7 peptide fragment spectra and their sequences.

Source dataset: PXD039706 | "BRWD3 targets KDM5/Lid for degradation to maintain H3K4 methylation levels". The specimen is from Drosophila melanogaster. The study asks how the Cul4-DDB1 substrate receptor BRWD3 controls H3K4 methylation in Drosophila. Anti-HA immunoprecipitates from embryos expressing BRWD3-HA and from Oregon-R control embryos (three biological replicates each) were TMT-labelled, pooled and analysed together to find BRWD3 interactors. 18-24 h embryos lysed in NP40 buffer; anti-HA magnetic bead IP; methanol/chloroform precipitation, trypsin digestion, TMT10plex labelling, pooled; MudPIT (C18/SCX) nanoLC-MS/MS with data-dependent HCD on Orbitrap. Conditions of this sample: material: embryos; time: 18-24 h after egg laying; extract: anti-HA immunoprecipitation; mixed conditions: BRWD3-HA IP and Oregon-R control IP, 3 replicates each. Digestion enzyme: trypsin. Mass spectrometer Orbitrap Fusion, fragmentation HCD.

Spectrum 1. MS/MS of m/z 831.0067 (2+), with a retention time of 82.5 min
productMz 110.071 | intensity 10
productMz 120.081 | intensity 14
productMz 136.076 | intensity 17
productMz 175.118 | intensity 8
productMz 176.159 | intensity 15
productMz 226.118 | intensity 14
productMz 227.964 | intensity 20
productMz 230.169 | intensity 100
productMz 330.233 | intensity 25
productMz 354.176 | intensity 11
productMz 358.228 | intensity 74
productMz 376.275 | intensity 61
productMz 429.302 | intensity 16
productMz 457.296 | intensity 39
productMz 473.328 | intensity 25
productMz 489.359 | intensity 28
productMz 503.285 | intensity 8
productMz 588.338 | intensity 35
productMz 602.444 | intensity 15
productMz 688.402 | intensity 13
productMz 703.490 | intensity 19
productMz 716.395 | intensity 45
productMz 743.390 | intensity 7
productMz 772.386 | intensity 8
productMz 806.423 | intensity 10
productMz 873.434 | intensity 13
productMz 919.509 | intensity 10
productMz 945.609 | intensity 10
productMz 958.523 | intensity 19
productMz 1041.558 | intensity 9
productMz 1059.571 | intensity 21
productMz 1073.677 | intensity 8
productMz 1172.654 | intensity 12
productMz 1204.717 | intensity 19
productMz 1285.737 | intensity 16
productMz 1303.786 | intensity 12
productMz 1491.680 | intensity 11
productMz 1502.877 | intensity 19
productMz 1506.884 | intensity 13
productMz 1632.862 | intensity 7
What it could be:
1. (tmt)-QVMQLETLLK(tmt), 0.99
Peak identities:
productMz 110.071 | intensity 10 | annotation ?
productMz 120.081 | intensity 14 | annotation ?
productMz 136.076 | intensity 17 | annotation ?
productMz 175.118 | intensity 8 | annotation ?
productMz 176.159 | intensity 15 | annotation ?
productMz 226.118 | intensity 14 | annotation ?
productMz 227.964 | intensity 20 | annotation ?
productMz 230.169 | intensity 100 | annotation intact tag
productMz 330.233 | intensity 25 | annotation a1
productMz 354.176 | intensity 11 | annotation ?
productMz 358.228 | intensity 74 | annotation b1
productMz 376.275 | intensity 61 | annotation y1
productMz 429.302 | intensity 16 | annotation a2
productMz 457.296 | intensity 39 | annotation b2
productMz 473.328 | intensity 25 | annotation ?
productMz 489.359 | intensity 28 | annotation y2
productMz 503.285 | intensity 8 | annotation ?
productMz 588.338 | intensity 35 | annotation b3
productMz 602.444 | intensity 15 | annotation y3
productMz 688.402 | intensity 13 | annotation a4
productMz 703.490 | intensity 19 | annotation y4
productMz 716.395 | intensity 45 | annotation b4
productMz 743.390 | intensity 7 | annotation ?
productMz 772.386 | intensity 8 | annotation ?
productMz 806.423 | intensity 10 | annotation ?
productMz 873.434 | intensity 13 | annotation ?
productMz 919.509 | intensity 10 | annotation ?
productMz 945.609 | intensity 10 | annotation y6
productMz 958.523 | intensity 19 | annotation b6
productMz 1041.558 | intensity 9 | annotation b7-18
productMz 1059.571 | intensity 21 | annotation b7
productMz 1073.677 | intensity 8 | annotation y7
productMz 1172.654 | intensity 12 | annotation b8
productMz 1204.717 | intensity 19 | annotation y8
productMz 1285.737 | intensity 16 | annotation b9
productMz 1303.786 | intensity 12 | annotation y9
productMz 1491.680 | intensity 11 | annotation ?
productMz 1502.877 | intensity 19 | annotation ?
productMz 1506.884 | intensity 13 | annotation ?
productMz 1632.862 | intensity 7 | annotation ?

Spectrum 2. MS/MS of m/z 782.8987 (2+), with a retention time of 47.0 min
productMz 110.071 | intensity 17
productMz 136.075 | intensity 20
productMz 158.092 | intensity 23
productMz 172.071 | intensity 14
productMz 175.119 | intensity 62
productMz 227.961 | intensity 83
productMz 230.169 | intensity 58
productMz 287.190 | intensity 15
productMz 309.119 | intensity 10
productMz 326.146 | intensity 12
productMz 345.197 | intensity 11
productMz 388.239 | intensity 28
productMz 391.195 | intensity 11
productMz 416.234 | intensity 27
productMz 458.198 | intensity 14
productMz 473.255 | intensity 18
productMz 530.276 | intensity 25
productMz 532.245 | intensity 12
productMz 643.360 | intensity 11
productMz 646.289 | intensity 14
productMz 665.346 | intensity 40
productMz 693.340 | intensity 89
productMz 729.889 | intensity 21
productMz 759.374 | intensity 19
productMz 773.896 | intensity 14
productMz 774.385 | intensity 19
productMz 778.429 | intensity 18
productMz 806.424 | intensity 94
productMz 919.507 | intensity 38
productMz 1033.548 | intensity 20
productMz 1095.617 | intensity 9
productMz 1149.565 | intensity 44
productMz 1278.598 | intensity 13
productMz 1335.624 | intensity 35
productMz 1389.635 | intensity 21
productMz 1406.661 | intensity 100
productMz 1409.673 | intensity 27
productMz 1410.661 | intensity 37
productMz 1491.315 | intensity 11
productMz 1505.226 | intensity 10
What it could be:
1. (tmt)-GEGGYLINGNGER, 0.99
Peak identities:
productMz 110.071 | intensity 17 | annotation ?
productMz 136.075 | intensity 20 | annotation imm(Y)
productMz 158.092 | intensity 23 | annotation y1-17
productMz 172.071 | intensity 14 | annotation int(NG)
productMz 175.119 | intensity 62 | annotation y1
productMz 227.961 | intensity 83 | annotation ?
productMz 230.169 | intensity 58 | annotation intact tag
productMz 287.190 | intensity 15 | annotation b1
productMz 309.119 | intensity 10 | annotation ?
productMz 326.146 | intensity 12 | annotation ?
productMz 345.197 | intensity 11 | annotation ?
productMz 388.239 | intensity 28 | annotation a2
productMz 391.195 | intensity 11 | annotation int(GGYL)
productMz 416.234 | intensity 27 | annotation b2
productMz 458.198 | intensity 14 | annotation y4-17
productMz 473.255 | intensity 18 | annotation b3
productMz 530.276 | intensity 25 | annotation b4
productMz 532.245 | intensity 12 | annotation y5
productMz 643.360 | intensity 11 | annotation ?
productMz 646.289 | intensity 14 | annotation y6
productMz 665.346 | intensity 40 | annotation a5
productMz 693.340 | intensity 89 | annotation b5
productMz 729.889 | intensity 21 | annotation ?
productMz 759.374 | intensity 19 | annotation y7
productMz 773.896 | intensity 14 | annotation parent-18^2
productMz 774.385 | intensity 19 | annotation parent-17^2
productMz 778.429 | intensity 18 | annotation a6
productMz 806.424 | intensity 94 | annotation b6
productMz 919.507 | intensity 38 | annotation b7
productMz 1033.548 | intensity 20 | annotation b8
productMz 1095.617 | intensity 9 | annotation ?
productMz 1149.565 | intensity 44 | annotation y11
productMz 1278.598 | intensity 13 | annotation y12
productMz 1335.624 | intensity 35 | annotation ?
productMz 1389.635 | intensity 21 | annotation ?
productMz 1406.661 | intensity 100 | annotation ?
productMz 1409.673 | intensity 27 | annotation ?
productMz 1410.661 | intensity 37 | annotation ?
productMz 1491.315 | intensity 11 | annotation ?
productMz 1505.226 | intensity 10 | annotation ?

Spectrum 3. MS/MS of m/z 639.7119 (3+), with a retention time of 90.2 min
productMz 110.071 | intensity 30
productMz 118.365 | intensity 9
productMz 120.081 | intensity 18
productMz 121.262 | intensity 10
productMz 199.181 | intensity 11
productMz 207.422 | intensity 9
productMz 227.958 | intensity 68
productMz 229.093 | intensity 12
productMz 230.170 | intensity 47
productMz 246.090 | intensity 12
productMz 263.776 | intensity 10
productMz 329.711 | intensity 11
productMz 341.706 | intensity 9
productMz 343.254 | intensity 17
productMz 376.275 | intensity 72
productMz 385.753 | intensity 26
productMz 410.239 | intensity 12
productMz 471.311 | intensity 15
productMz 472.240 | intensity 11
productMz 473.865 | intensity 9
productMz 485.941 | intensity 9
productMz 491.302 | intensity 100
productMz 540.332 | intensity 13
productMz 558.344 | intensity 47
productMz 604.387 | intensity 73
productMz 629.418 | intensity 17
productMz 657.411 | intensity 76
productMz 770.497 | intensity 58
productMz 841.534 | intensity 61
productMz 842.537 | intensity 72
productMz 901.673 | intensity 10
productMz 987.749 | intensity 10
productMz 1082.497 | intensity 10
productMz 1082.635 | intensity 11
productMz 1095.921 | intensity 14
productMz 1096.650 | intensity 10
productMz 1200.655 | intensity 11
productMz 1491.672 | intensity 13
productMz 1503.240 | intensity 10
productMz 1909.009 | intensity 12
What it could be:
1. (tmt)-IQSVLAMGGNLIDK(tmt), 0.99
Peak identities:
productMz 110.071 | intensity 30 | annotation ?
productMz 118.365 | intensity 9 | annotation ?
productMz 120.081 | intensity 18 | annotation ?
productMz 121.262 | intensity 10 | annotation ?
productMz 199.181 | intensity 11 | annotation ?
productMz 207.422 | intensity 9 | annotation ?
productMz 227.958 | intensity 68 | annotation ?
productMz 229.093 | intensity 12 | annotation int(GGN)
productMz 230.170 | intensity 47 | annotation intact tag
productMz 246.090 | intensity 12 | annotation int(MGG)
productMz 263.776 | intensity 10 | annotation ?
productMz 329.711 | intensity 11 | annotation ?
productMz 341.706 | intensity 9 | annotation ?
productMz 343.254 | intensity 17 | annotation b1
productMz 376.275 | intensity 72 | annotation y1
productMz 385.753 | intensity 26 | annotation ?
productMz 410.239 | intensity 12 | annotation ?
productMz 471.311 | intensity 15 | annotation b2
productMz 472.240 | intensity 11 | annotation ?
productMz 473.865 | intensity 9 | annotation ?
productMz 485.941 | intensity 9 | annotation ?
productMz 491.302 | intensity 100 | annotation y2
productMz 540.332 | intensity 13 | annotation b3-18
productMz 558.344 | intensity 47 | annotation b3
productMz 604.387 | intensity 73 | annotation y3
productMz 629.418 | intensity 17 | annotation a4
productMz 657.411 | intensity 76 | annotation b4
productMz 770.497 | intensity 58 | annotation b5
productMz 841.534 | intensity 61 | annotation b6
productMz 842.537 | intensity 72 | annotation ?
productMz 901.673 | intensity 10 | annotation ?
productMz 987.749 | intensity 10 | annotation ?
productMz 1082.497 | intensity 10 | annotation ?
productMz 1082.635 | intensity 11 | annotation ?
productMz 1095.921 | intensity 14 | annotation ?
productMz 1096.650 | intensity 10 | annotation ?
productMz 1200.655 | intensity 11 | annotation b10
productMz 1491.672 | intensity 13 | annotation ?
productMz 1503.240 | intensity 10 | annotation ?
productMz 1909.009 | intensity 12 | annotation ?

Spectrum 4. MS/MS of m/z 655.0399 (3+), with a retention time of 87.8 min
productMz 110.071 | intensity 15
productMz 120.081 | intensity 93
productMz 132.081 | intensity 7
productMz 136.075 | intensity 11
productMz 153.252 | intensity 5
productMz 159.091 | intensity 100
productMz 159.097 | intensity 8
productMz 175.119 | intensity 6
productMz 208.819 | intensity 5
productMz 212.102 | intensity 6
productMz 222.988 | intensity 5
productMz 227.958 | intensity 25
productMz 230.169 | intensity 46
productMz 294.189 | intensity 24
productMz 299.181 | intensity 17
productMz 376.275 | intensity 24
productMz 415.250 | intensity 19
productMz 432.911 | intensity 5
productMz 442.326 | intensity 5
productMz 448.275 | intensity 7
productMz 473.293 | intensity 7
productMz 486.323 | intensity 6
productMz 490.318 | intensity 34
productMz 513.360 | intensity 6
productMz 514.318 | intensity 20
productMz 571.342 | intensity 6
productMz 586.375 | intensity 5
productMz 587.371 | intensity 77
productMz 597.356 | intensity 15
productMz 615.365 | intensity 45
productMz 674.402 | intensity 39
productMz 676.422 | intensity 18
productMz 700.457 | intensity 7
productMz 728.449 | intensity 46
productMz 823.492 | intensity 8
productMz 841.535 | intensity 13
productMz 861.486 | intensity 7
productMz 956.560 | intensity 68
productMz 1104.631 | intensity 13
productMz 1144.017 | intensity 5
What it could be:
1. (tmt)-GQVTLIDFWSPNK(tmt), 0.99
Peak identities:
productMz 110.071 | intensity 15 | annotation ?
productMz 120.081 | intensity 93 | annotation imm(F)
productMz 132.081 | intensity 7 | annotation ?
productMz 136.075 | intensity 11 | annotation ?
productMz 153.252 | intensity 5 | annotation ?
productMz 159.091 | intensity 100 | annotation imm(W)
productMz 159.097 | intensity 8 | annotation ?
productMz 175.119 | intensity 6 | annotation ?
productMz 208.819 | intensity 5 | annotation ?
productMz 212.102 | intensity 6 | annotation int(PN)
productMz 222.988 | intensity 5 | annotation ?
productMz 227.958 | intensity 25 | annotation ?
productMz 230.169 | intensity 46 | annotation intact tag
productMz 294.189 | intensity 24 | annotation y3^2
productMz 299.181 | intensity 17 | annotation ?
productMz 376.275 | intensity 24 | annotation y1
productMz 415.250 | intensity 19 | annotation b2
productMz 432.911 | intensity 5 | annotation ?
productMz 442.326 | intensity 5 | annotation ?
productMz 448.275 | intensity 7 | annotation ?
productMz 473.293 | intensity 7 | annotation y2-17
productMz 486.323 | intensity 6 | annotation a3
productMz 490.318 | intensity 34 | annotation y2
productMz 513.360 | intensity 6 | annotation ?
productMz 514.318 | intensity 20 | annotation b3
productMz 571.342 | intensity 6 | annotation ?
productMz 586.375 | intensity 5 | annotation ?
productMz 587.371 | intensity 77 | annotation y3
productMz 597.356 | intensity 15 | annotation b4-18
productMz 615.365 | intensity 45 | annotation b4
productMz 674.402 | intensity 39 | annotation y4
productMz 676.422 | intensity 18 | annotation ?
productMz 700.457 | intensity 7 | annotation a5
productMz 728.449 | intensity 46 | annotation b5
productMz 823.492 | intensity 8 | annotation ?
productMz 841.535 | intensity 13 | annotation b6
productMz 861.486 | intensity 7 | annotation ?
productMz 956.560 | intensity 68 | annotation b7
productMz 1104.631 | intensity 13 | annotation ?
productMz 1144.017 | intensity 5 | annotation ?

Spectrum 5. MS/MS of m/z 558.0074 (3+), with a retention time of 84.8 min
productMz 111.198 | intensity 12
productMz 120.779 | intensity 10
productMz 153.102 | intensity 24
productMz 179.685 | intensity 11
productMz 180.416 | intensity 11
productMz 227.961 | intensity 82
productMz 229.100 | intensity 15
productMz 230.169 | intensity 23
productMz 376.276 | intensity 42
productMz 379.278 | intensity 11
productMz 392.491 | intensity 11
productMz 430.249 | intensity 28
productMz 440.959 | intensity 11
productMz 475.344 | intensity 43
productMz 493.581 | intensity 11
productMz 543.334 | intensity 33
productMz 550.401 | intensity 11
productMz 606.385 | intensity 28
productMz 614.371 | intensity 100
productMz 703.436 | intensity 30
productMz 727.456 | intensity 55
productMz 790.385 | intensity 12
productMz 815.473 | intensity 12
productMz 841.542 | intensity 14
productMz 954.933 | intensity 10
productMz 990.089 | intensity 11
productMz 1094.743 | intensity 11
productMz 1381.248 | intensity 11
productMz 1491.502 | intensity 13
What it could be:
1. (tmt)-EAIALLEPMVK(tmt), 0.99
Peak identities:
productMz 111.198 | intensity 12 | annotation ?
productMz 120.779 | intensity 10 | annotation ?
productMz 153.102 | intensity 24 | annotation ?
productMz 179.685 | intensity 11 | annotation ?
productMz 180.416 | intensity 11 | annotation ?
productMz 227.961 | intensity 82 | annotation ?
productMz 229.100 | intensity 15 | annotation int(PM)
productMz 230.169 | intensity 23 | annotation intact tag
productMz 376.276 | intensity 42 | annotation y1
productMz 379.278 | intensity 11 | annotation ?
productMz 392.491 | intensity 11 | annotation ?
productMz 430.249 | intensity 28 | annotation b2
productMz 440.959 | intensity 11 | annotation ?
productMz 475.344 | intensity 43 | annotation y2
productMz 493.581 | intensity 11 | annotation ?
productMz 543.334 | intensity 33 | annotation b3
productMz 550.401 | intensity 11 | annotation ?
productMz 606.385 | intensity 28 | annotation y3
productMz 614.371 | intensity 100 | annotation b4
productMz 703.436 | intensity 30 | annotation y4
productMz 727.456 | intensity 55 | annotation b5
productMz 790.385 | intensity 12 | annotation ?
productMz 815.473 | intensity 12 | annotation ?
productMz 841.542 | intensity 14 | annotation ?
productMz 954.933 | intensity 10 | annotation ?
productMz 990.089 | intensity 11 | annotation ?
productMz 1094.743 | intensity 11 | annotation ?
productMz 1381.248 | intensity 11 | annotation ?
productMz 1491.502 | intensity 13 | annotation ?

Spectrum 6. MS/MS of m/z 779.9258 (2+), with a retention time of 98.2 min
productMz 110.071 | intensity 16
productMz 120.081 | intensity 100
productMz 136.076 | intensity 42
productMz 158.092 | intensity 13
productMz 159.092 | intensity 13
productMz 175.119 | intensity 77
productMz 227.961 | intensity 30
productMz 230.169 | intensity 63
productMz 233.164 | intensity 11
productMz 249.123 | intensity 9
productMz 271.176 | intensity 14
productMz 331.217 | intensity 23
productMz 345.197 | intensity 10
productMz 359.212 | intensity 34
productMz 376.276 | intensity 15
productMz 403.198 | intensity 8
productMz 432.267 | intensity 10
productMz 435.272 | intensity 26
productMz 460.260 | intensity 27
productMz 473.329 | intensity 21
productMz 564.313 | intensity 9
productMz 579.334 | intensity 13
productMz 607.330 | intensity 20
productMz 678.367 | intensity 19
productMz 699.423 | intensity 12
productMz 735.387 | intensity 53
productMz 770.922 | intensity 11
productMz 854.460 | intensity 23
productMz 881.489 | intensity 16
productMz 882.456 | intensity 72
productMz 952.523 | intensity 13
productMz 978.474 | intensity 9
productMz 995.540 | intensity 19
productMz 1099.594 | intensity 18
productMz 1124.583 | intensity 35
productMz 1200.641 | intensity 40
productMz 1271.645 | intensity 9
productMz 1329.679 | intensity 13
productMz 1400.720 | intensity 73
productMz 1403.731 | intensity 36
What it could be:
1. (tmt)-ETFAGFIEFIR, 0.99
Peak identities:
productMz 110.071 | intensity 16 | annotation ?
productMz 120.081 | intensity 100 | annotation imm(F)
productMz 136.076 | intensity 42 | annotation ?
productMz 158.092 | intensity 13 | annotation y1-17
productMz 159.092 | intensity 13 | annotation ?
productMz 175.119 | intensity 77 | annotation y1
productMz 227.961 | intensity 30 | annotation ?
productMz 230.169 | intensity 63 | annotation intact tag
productMz 233.164 | intensity 11 | annotation ?
productMz 249.123 | intensity 9 | annotation int(TF)
productMz 271.176 | intensity 14 | annotation y2-17
productMz 331.217 | intensity 23 | annotation a1
productMz 345.197 | intensity 10 | annotation ?
productMz 359.212 | intensity 34 | annotation b1
productMz 376.276 | intensity 15 | annotation ?
productMz 403.198 | intensity 8 | annotation ?
productMz 432.267 | intensity 10 | annotation a2
productMz 435.272 | intensity 26 | annotation y3
productMz 460.260 | intensity 27 | annotation b2
productMz 473.329 | intensity 21 | annotation ?
productMz 564.313 | intensity 9 | annotation y4
productMz 579.334 | intensity 13 | annotation a3
productMz 607.330 | intensity 20 | annotation b3
productMz 678.367 | intensity 19 | annotation b4
productMz 699.423 | intensity 12 | annotation ?
productMz 735.387 | intensity 53 | annotation b5
productMz 770.922 | intensity 11 | annotation parent-18^2
productMz 854.460 | intensity 23 | annotation a6
productMz 881.489 | intensity 16 | annotation y7
productMz 882.456 | intensity 72 | annotation b6
productMz 952.523 | intensity 13 | annotation y8
productMz 978.474 | intensity 9 | annotation ?
productMz 995.540 | intensity 19 | annotation b7
productMz 1099.594 | intensity 18 | annotation y9
productMz 1124.583 | intensity 35 | annotation b8
productMz 1200.641 | intensity 40 | annotation y10
productMz 1271.645 | intensity 9 | annotation b9
productMz 1329.679 | intensity 13 | annotation ?
productMz 1400.720 | intensity 73 | annotation ?
productMz 1403.731 | intensity 36 | annotation ?

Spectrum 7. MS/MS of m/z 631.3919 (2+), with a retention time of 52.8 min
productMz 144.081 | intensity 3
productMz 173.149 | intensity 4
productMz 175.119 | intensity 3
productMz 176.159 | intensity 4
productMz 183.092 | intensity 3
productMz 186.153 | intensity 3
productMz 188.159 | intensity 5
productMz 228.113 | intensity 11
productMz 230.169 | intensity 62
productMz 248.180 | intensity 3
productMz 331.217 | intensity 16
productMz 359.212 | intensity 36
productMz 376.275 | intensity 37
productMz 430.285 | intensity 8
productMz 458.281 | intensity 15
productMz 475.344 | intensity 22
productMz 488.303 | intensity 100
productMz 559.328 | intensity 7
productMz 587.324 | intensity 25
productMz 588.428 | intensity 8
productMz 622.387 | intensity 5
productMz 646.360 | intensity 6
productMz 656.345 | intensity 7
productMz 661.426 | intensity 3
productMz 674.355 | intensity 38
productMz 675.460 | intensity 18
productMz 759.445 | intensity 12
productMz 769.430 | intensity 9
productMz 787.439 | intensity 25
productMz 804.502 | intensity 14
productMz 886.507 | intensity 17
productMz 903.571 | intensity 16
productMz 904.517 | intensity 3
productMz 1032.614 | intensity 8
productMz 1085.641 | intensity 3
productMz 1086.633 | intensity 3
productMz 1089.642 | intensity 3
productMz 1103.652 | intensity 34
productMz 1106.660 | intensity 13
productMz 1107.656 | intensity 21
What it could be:
1. (tmt)-EVESIVK(tmt), 0.99
Peak identities:
productMz 144.081 | intensity 3 | annotation ?
productMz 173.149 | intensity 4 | annotation ?
productMz 175.119 | intensity 3 | annotation ?
productMz 176.159 | intensity 4 | annotation ?
productMz 183.092 | intensity 3 | annotation ?
productMz 186.153 | intensity 3 | annotation ?
productMz 188.159 | intensity 5 | annotation ?
productMz 228.113 | intensity 11 | annotation ?
productMz 230.169 | intensity 62 | annotation intact tag
productMz 248.180 | intensity 3 | annotation ?
productMz 331.217 | intensity 16 | annotation a1
productMz 359.212 | intensity 36 | annotation b1
productMz 376.275 | intensity 37 | annotation y1
productMz 430.285 | intensity 8 | annotation a2
productMz 458.281 | intensity 15 | annotation b2
productMz 475.344 | intensity 22 | annotation y2
productMz 488.303 | intensity 100 | annotation ?
productMz 559.328 | intensity 7 | annotation a3
productMz 587.324 | intensity 25 | annotation b3
productMz 588.428 | intensity 8 | annotation y3
productMz 622.387 | intensity 5 | annotation parent-18^2
productMz 646.360 | intensity 6 | annotation a4
productMz 656.345 | intensity 7 | annotation b4-18
productMz 661.426 | intensity 3 | annotation ?
productMz 674.355 | intensity 38 | annotation b4
productMz 675.460 | intensity 18 | annotation y4
productMz 759.445 | intensity 12 | annotation a5
productMz 769.430 | intensity 9 | annotation b5-18
productMz 787.439 | intensity 25 | annotation b5
productMz 804.502 | intensity 14 | annotation y5
productMz 886.507 | intensity 17 | annotation b6
productMz 903.571 | intensity 16 | annotation y6
productMz 904.517 | intensity 3 | annotation ?
productMz 1032.614 | intensity 8 | annotation ?
productMz 1085.641 | intensity 3 | annotation ?
productMz 1086.633 | intensity 3 | annotation ?
productMz 1089.642 | intensity 3 | annotation ?
productMz 1103.652 | intensity 34 | annotation ?
productMz 1106.660 | intensity 13 | annotation ?
productMz 1107.656 | intensity 21 | annotation ?